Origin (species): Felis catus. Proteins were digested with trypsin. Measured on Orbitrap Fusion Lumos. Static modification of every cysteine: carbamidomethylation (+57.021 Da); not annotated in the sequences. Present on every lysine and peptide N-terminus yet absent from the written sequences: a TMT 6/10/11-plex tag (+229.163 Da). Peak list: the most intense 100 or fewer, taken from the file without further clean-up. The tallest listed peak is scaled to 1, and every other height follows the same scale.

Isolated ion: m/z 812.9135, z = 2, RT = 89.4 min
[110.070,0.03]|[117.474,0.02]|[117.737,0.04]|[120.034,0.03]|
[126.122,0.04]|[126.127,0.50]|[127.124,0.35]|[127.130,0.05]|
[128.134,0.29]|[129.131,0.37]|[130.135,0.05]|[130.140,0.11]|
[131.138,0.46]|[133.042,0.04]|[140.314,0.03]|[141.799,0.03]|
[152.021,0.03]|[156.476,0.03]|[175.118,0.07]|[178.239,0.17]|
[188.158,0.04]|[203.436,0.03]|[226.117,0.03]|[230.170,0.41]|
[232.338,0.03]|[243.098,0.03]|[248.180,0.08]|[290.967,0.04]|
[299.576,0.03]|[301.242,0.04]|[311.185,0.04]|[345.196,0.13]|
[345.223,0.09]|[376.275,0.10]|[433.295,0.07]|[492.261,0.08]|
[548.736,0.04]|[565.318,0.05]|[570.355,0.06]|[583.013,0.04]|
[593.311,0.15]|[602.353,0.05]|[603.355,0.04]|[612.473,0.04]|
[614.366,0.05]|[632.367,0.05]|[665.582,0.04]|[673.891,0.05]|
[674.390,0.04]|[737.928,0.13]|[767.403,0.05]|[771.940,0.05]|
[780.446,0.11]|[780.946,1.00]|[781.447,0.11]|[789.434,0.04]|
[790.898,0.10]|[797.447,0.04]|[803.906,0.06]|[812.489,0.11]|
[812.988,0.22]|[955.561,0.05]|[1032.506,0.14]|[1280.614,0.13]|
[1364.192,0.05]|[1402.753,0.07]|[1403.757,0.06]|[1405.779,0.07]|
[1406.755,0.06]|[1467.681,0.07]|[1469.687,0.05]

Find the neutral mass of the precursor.
(m/z − 1.00728) × 2 = 1623.812 Da.

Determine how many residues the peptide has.
A total of 12 residues.

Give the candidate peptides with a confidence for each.
1. DFTPVCTTELGR (99%)

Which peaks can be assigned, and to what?
reporter ion = 126.12; reporter ion = 126.13; reporter ion = 127.12; reporter ion = 127.13; reporter ion = 128.13; reporter ion = 129.13; reporter ion = 130.14; reporter ion = 130.14; reporter ion = 131.14; immonium C(cam) = 133.04; y(1) = 175.12; cleaved tag = 230.17; b(1) = 345.20; y(3) = 345.22; b(2) = 492.26; a(3) = 565.32; b(3) = 593.31; b(5) = 789.43; p-H2O 2+ = 803.91; y(9) = 1032.51; b(9) = 1280.61

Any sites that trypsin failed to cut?
Zero missed sites.

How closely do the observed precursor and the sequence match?
From the calculated m/z, 812.9138, an error of -0.3 ppm follows.

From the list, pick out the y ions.
y1, y3 and y9.

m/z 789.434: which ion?
The ion at m/z 789.434 is b(5), corresponding to the first 5 residues (DFTPV), charge 1+.